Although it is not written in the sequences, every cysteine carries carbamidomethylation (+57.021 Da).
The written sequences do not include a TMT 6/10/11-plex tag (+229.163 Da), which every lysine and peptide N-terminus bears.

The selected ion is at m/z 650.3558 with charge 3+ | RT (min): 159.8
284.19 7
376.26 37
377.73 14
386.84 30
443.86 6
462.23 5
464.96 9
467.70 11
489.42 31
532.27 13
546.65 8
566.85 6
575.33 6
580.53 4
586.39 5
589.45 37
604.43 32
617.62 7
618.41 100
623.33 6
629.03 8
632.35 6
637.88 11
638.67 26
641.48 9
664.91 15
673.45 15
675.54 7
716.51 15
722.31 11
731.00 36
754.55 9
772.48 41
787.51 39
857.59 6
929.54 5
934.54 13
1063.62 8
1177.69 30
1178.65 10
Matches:
  LEMIAM[Oxidation]ENPADLK 85%
  LEM[Oxidation]IAMENPADLK 15%
Too few site-determining ions to place the modification firmly.
Modifications: oxidation on M6
Molecular formula: C79[13C]8H147N17[15N]2O26S2
Theoretical neutral mass: 1948.0415 Da
Precursor error: +2.1 ppm
Intensity explained: 66%
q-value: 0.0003
Protein: Ubiquitin-protein ligase E3A (UBE3A, Q05086)
Measured neutral mass: 1948.046 Da
Stretches of unproven order: L1-I4, A5-M6
Interpreted peaks, assuming the first:
  376.26 y1
  386.84 y5²⁺
  443.86 y6²⁺
  467.70 b6²⁺
  489.42 y2
  532.27 b7²⁺
  575.33 a3
  580.53 b8-H2O²⁺
  589.45 b8²⁺
  604.43 y3
  617.62 y9²⁺
  629.03 b9-H2O²⁺
  637.88 b9²⁺
  673.45 b10²⁺
  675.54 y4
  716.51 b4
  731.00 b11²⁺
  754.55 y5-H2O
  772.48 y5
  787.51 b5 or b12²⁺
  934.54 b6
  1063.62 b7
  1177.69 b8
  1178.65 b8 M+1

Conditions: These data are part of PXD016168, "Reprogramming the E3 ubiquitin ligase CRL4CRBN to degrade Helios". Source organism: Homo sapiens. Sample conditions: run type: fraction series; strain: Jurkat; material: cells; health: T-cell acute lymphoblastic leukemia cell line; time: 4 hours; tmt channels: vehicle (DMSO) x3, ALV1 1 µM, ALV2 1 µM; fraction: 13. The digestion used trypsin. Acquired on Orbitrap Fusion Lumos with CID. Low-resolution MS/MS; allow 0.5 m/z on fragment masses.